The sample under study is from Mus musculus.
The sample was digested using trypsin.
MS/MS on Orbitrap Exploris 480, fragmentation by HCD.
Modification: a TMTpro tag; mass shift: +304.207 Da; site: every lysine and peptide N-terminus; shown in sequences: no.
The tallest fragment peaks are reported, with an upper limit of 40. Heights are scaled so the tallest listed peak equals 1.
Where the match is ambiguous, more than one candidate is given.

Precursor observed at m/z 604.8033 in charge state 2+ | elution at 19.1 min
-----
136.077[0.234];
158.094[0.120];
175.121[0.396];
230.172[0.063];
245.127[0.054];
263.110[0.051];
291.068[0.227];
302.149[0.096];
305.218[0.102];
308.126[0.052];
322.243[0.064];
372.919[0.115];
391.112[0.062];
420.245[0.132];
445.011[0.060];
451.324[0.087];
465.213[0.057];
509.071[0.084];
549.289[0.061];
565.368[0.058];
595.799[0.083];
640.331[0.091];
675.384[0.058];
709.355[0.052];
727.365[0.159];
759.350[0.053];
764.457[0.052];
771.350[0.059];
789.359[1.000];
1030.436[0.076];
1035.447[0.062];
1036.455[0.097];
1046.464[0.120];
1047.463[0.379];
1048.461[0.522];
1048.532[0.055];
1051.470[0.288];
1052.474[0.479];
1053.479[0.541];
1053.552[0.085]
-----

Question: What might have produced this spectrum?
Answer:
  DGYSYGSR (98%)

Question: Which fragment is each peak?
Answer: 175.121 = y1+ | 789.359 = y7+ | 420.245 = b1+ | 640.331 = b3+ | 727.365 = b4+ | 158.094 = y1-NH3+ | 245.127 = y2-NH3+ | 302.149 = y3-NH3+ | 465.213 = y4-NH3+ | 771.350 = y7-H2O+ | 709.355 = b4-H2O+ | 595.799 = parent-H2O++ | 308.126 = internal-GYS | 136.077 = imm. Y | 305.218 = cleaved tag